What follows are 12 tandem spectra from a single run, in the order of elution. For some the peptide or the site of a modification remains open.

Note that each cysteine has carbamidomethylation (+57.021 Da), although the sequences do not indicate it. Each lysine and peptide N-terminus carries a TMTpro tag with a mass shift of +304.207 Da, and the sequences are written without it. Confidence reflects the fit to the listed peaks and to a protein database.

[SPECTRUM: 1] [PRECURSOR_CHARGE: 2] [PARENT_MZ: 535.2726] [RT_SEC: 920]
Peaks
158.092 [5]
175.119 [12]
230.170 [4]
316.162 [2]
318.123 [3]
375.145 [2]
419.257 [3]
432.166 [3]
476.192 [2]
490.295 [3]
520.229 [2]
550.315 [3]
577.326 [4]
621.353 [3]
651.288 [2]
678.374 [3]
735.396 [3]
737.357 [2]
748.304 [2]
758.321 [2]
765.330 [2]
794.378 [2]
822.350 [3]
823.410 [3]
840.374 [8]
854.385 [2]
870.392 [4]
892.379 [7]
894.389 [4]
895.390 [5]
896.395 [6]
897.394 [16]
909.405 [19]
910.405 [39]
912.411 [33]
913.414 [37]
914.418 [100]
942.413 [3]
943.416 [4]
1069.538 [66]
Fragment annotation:
- 158.092: y(1)-NH3+
- 175.119: y(1)+
- 318.123: y(2)-NH3+
- 375.145: y(3)-NH3+
- 432.166: y(4)-NH3+
- 520.229: y(5)+
- 550.315: b(3)+
- 621.353: b(4)+
- 678.374: b(5)+
- 735.396: b(6)+
- 1069.538: precursor+
Candidate peptides:
* GSTAGGCR (very likely)
Monoisotopic mass: 1068.5307 Da
Cleavages seen: 5 of 7

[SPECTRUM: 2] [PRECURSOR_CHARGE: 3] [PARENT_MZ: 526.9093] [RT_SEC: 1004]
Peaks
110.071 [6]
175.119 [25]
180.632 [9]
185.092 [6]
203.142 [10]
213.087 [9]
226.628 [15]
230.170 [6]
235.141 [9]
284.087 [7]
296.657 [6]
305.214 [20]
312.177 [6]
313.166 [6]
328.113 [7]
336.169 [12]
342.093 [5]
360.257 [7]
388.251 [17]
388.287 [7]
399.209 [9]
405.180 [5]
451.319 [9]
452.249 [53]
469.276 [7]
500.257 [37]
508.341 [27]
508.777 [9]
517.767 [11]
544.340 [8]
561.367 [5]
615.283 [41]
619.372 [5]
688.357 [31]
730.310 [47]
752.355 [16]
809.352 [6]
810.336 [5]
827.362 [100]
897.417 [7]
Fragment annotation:
- 110.071: imm H
- 175.119: y(1)+
- 185.092: internal DP-CO
- 213.087: internal DP
- 305.214: tag ion
- 312.177: y(2)+
- 328.113: internal DPD
- 399.209: y(3)+
- 405.180: y(7)-H2O++
- 452.249: b(1)+
- 500.257: y(4)+
- 615.283: y(5)+
- 688.357: b(4)-CH4SO+
- 730.310: y(6)+
- 752.355: b(4)+
- 809.352: y(7)-H2O+
- 810.336: y(7)-NH3+
- 827.362: y(7)+
Candidate peptides:
* M(+15.99)QGDPDDTSHR (near certain)
Monoisotopic mass: 1577.7065 Da
Cleavages seen: 8 of 10
Protein match: E3 ubiquitin-protein ligase ZNF598 (Znf598, Q80YR4)

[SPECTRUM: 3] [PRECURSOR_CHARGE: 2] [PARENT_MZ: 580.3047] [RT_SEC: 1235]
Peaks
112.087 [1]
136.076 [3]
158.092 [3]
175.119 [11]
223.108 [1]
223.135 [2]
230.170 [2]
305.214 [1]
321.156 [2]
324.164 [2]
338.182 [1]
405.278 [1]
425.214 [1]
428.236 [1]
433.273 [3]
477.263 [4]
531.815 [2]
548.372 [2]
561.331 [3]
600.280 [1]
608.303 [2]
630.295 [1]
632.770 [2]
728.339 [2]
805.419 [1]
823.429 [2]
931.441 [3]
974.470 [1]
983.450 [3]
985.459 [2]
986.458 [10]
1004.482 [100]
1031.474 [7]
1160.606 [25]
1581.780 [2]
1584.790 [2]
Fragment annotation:
- 112.087: imm R-NH3
- 136.076: imm Y
- 158.092: y(1)-NH3+
- 175.119: y(1)+
- 305.214: tag ion
- 321.156: y(2)-NH3+
- 338.182: y(2)+
- 405.278: a(1)+
- 425.214: y(3)+
- 433.273: b(1)+
- 561.331: b(2)+
Candidate peptides:
* QQSSSYR (very likely)
Monoisotopic mass: 1158.5954 Da
Cleavages seen: 5 of 6
Protein match: Thyroid hormone receptor interactor 11 (Trip11, B2RY51)

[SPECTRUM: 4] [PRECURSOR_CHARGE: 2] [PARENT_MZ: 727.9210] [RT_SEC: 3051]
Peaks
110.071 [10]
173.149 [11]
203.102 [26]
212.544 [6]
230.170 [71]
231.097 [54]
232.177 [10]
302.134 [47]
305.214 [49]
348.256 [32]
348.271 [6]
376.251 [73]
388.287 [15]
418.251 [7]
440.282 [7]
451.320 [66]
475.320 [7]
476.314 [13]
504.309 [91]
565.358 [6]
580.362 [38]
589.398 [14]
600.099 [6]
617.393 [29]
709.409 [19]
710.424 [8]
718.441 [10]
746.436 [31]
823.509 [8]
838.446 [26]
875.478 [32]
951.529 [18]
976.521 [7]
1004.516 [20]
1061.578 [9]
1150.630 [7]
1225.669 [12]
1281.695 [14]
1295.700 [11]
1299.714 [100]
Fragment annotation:
- 305.214: tag ion
- 348.256: a(1)+
- 376.251: b(1)+
- 451.320: y(1)+
- 476.314: a(2)+
- 504.309: b(2)+
- 580.362: y(2)+
- 589.398: a(3)+
- 617.393: b(3)+
- 709.409: y(3)+
- 718.441: a(4)+
- 746.436: b(4)+
- 838.446: y(4)+
- 875.478: b(5)+
- 951.529: y(5)+
- 976.521: a(6)+
- 1004.516: b(6)+
- 1061.578: y(6)-H2O+
Candidate peptides:
* AQIEEEK (toss-up)
* AQLEEEK (toss-up)

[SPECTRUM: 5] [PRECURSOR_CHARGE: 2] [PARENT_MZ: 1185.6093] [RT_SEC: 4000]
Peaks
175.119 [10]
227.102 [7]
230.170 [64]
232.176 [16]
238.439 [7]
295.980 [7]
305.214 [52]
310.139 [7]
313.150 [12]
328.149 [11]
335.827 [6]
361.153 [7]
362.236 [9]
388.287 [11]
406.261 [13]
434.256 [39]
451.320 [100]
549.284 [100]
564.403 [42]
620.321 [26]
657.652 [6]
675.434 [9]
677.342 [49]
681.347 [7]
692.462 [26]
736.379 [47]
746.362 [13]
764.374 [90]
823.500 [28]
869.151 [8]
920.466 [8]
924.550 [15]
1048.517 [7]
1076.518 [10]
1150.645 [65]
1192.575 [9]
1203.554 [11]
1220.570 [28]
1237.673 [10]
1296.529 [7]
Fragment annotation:
- 227.102: internal PE
- 305.214: tag ion
- 310.139: internal PET-H2O
- 313.150: internal PSQ
- 328.149: internal PET
- 361.153: internal TMQ
- 406.261: a(1)+
- 434.256: b(1)+
- 451.320: y(1)+
- 549.284: b(2)+
- 564.403: y(2)+
- 620.321: b(3)+
- 675.434: y(3)-NH3+
- 677.342: b(4)+
- 692.462: y(3)+
- 736.379: a(5)+
- 746.362: b(5)-H2O+
- 764.374: b(5)+
- 823.500: y(4)+
- 924.550: y(5)+
- 1048.517: a(8)+
- 1076.518: b(8)+
- 1150.645: y(7)+
- 1192.575: a(10)+
- 1203.554: b(10)-NH3+
- 1220.570: b(10)+
- 1237.673: y(8)+
Candidate peptides:
* EDAGSPSQGSPETMQLK (near certain)
Monoisotopic mass: 2369.2030 Da
Cleavages seen: 13 of 16
Protein match: Y+L amino acid transporter 2 (Slc7a6, Q8BGK6)

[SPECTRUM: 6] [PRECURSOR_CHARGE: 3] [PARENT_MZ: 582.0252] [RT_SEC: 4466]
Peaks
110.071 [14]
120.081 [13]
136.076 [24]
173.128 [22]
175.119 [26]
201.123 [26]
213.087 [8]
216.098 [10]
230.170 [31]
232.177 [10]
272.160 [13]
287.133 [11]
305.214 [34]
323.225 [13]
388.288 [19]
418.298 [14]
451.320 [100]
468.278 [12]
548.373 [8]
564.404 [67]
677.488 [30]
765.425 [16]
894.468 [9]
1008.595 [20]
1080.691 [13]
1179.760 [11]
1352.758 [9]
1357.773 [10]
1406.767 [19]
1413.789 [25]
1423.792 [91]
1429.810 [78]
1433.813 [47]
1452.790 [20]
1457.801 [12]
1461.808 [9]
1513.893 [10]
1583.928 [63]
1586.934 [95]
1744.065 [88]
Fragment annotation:
- 136.076: imm Y
- 175.119: y(1)+
- 305.214: tag ion
- 418.298: b(1)+
- 765.425: y(6)+
- 894.468: y(7)+
- 1080.691: b(4)+
- 1179.760: b(5)+
- 1744.065: precursor+
Candidate peptides:
* LKETVYNLR (very likely)
Monoisotopic mass: 1743.0540 Da
Cleavages seen: 6 of 8
Protein match: Golgi integral membrane protein 4 (Golim4, Q8BXA1)

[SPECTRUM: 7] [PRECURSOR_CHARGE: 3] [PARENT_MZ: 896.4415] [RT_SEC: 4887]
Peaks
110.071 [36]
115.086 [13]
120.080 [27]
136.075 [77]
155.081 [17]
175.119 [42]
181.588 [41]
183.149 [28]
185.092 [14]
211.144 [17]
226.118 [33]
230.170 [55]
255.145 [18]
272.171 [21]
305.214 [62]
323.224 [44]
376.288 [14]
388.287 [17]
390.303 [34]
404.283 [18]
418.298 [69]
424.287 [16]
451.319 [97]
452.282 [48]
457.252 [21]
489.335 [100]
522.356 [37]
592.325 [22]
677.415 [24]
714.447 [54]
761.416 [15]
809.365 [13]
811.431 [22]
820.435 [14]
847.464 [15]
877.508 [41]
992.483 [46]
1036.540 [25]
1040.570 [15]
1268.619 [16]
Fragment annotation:
- 175.119: y(1)+
- 255.145: y(2)-NH3+
- 272.171: y(2)+
- 305.214: tag ion
- 457.252: y(4)+
- 592.325: b(3)+
- 820.435: b(5)+
- 992.483: b(7)+
- 1268.619: y(12)+
Candidate peptides:
* GTELDDGIQADSGPINDIDANPR (very likely)
Monoisotopic mass: 2686.3007 Da
Cleavages seen: 7 of 22
Protein match: Caspase-7 (Casp7, P97864)
Further peaks fit a co-eluting peptide: IAPQYYDM(+15.99)SNFPQCEAK, charge 3, m/z 896.11; its peaks: y(1)+ 451.319, b(2)+ 489.335, y(2)+ 522.356, b(4)+ 714.447, y(4)+ 811.431, b(5)+ 877.508, y(6)+ 1036.540, b(6)+ 1040.570

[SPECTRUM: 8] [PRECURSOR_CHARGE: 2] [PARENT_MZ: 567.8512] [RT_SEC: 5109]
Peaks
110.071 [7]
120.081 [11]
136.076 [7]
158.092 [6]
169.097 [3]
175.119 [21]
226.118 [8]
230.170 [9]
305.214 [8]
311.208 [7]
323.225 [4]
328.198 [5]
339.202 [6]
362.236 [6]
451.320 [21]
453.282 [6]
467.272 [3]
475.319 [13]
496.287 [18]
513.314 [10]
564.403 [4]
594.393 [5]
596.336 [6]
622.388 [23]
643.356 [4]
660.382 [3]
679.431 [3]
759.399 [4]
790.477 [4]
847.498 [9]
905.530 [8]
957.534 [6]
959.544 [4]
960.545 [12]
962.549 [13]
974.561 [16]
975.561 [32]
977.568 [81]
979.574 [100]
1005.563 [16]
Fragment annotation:
- 120.081: imm F
- 158.092: y(1)-NH3+
- 175.119: y(1)+
- 226.118: internal PAG
- 305.214: tag ion
- 328.198: y(3)-NH3+
- 339.202: internal PAGI
- 362.236: b(1)+
- 475.319: b(2)+
- 496.287: y(5)-NH3+
- 513.314: y(5)+
- 594.393: a(3)+
- 622.388: b(3)+
- 643.356: y(6)-NH3+
- 660.382: y(6)+
- 790.477: b(5)+
- 847.498: b(6)+
Candidate peptides:
* GLFPAGIR (near certain)
Monoisotopic mass: 1133.6882 Da
Cleavages seen: 6 of 7
Protein match: Mitochondrial dicarboxylate carrier (Slc25a10, Q9QZD8)

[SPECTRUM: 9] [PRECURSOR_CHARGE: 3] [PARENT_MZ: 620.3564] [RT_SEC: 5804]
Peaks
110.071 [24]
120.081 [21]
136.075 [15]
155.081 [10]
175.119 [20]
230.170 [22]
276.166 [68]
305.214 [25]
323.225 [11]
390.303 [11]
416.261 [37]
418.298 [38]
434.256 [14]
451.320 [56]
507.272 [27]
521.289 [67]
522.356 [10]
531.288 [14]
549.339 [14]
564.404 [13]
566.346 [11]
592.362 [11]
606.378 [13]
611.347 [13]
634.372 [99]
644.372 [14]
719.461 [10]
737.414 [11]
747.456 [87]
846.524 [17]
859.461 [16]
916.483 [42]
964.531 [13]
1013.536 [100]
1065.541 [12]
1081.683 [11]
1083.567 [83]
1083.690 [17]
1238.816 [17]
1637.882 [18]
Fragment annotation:
- 155.081: internal PG
- 175.119: y(1)+
- 305.214: tag ion
- 416.261: y(4)+
- 507.272: y(10)++
- 521.289: b(2)+
- 531.288: y(5)+
- 606.378: a(3)+
- 634.372: b(3)+
- 644.372: y(6)+
- 719.461: a(4)+
- 747.456: b(4)+
- 846.524: b(5)+
- 859.461: y(8)+
- 916.483: y(9)+
- 1013.536: y(10)+
Candidate peptides:
* SELLVPGSQLDLGAR (near certain)
Monoisotopic mass: 1858.0485 Da
Cleavages seen: 10 of 14
Protein match: Processing of 1, ribonuclease P/MRP family, (S. cerevisiae) (Pop1, Q8K205)

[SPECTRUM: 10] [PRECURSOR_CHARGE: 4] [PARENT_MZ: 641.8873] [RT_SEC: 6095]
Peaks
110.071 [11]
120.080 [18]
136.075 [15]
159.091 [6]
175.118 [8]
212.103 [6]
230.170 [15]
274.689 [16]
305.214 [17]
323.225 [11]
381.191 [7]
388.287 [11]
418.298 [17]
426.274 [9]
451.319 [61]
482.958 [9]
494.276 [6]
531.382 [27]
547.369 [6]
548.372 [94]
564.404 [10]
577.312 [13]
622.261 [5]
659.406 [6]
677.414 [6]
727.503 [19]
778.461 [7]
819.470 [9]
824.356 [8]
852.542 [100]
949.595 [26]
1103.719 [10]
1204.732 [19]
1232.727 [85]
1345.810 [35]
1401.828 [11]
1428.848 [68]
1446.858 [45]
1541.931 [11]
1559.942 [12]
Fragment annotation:
- 159.091: imm W
- 274.689: y(2)++
- 305.214: tag ion
- 381.191: internal PPW
- 451.319: y(1)+
- 494.276: internal PPWI
- 548.372: y(2)+
- 659.406: y(3)-H2O+
- 677.414: y(3)+
- 778.461: y(4)+
- 852.542: b(2)+
- 949.595: b(3)+
- 1204.732: a(5)+
- 1232.727: b(5)+
- 1345.810: b(6)+
- 1428.848: b(7)-H2O+
- 1446.858: b(7)+
- 1541.931: b(8)-H2O+
- 1559.942: b(8)+
Candidate peptides:
* KDPPWITLVQTEPK (near certain)
Monoisotopic mass: 2563.5195 Da
Cleavages seen: 10 of 13
Protein match: MICAL-like protein 1 (Micall1, Q8BGT6)

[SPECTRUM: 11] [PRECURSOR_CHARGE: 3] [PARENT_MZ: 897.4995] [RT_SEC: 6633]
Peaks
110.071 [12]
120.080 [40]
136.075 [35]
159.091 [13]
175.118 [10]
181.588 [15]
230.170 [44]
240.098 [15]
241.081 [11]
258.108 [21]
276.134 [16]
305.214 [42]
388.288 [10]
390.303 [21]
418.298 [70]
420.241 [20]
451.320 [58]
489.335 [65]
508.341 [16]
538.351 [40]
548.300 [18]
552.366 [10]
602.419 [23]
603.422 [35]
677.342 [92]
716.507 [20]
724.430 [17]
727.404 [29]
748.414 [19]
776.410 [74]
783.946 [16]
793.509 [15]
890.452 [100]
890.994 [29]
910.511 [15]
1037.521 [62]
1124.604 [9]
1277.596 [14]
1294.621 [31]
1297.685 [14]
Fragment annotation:
- 159.091: imm W
- 305.214: tag ion
- 390.303: a(1)+
- 418.298: b(1)+
- 451.320: y(1)+
- 538.351: y(2)+
- 724.430: y(3)+
- 727.404: b(7)++
- 783.946: b(8)++
- 890.994: b(10)++
- 910.511: y(4)+
- 1124.604: y(6)+
Candidate peptides:
* LSEKEEEIVDWWSK (near certain)
Monoisotopic mass: 2689.4785 Da
Cleavages seen: 7 of 13
Protein match: Myoferlin (Myof, Q69ZN7)

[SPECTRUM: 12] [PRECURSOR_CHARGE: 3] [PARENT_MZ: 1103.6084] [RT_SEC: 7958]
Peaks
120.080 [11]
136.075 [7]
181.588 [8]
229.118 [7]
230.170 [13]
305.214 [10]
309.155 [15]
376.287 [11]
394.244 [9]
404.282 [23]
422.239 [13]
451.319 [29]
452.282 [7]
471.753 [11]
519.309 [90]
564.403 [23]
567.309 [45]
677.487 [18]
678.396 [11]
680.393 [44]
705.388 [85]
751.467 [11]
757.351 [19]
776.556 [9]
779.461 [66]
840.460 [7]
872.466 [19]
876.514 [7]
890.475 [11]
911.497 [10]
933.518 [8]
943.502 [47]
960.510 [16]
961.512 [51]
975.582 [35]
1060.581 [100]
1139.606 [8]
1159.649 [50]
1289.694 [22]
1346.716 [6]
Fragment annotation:
- 120.080: imm F
- 136.075: imm Y
- 305.214: tag ion
- 309.155: internal PPN
- 422.239: internal PPNL
- 451.319: y(1)+
- 452.282: b(1)+
- 564.403: y(2)+
- 567.309: b(2)+
- 677.487: y(3)+
- 680.393: b(3)+
- 751.467: a(4)+
- 776.556: y(4)+
- 779.461: b(4)+
- 876.514: b(5)+
- 975.582: b(6)+
Candidate peptides:
* FDLVPVPPNLYGDFFTGDAYVILK (very likely)
Monoisotopic mass: 3307.8030 Da
Cleavages seen: 10 of 23

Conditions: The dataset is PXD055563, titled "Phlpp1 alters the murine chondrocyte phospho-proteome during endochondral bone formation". In terms of species, the sample is from Mus musculus. Conditions of this sample: material: chondrocytes; extract: total protein (unenriched); fraction: 05. Protease used: trypsin. Instrument = Orbitrap Fusion Lumos.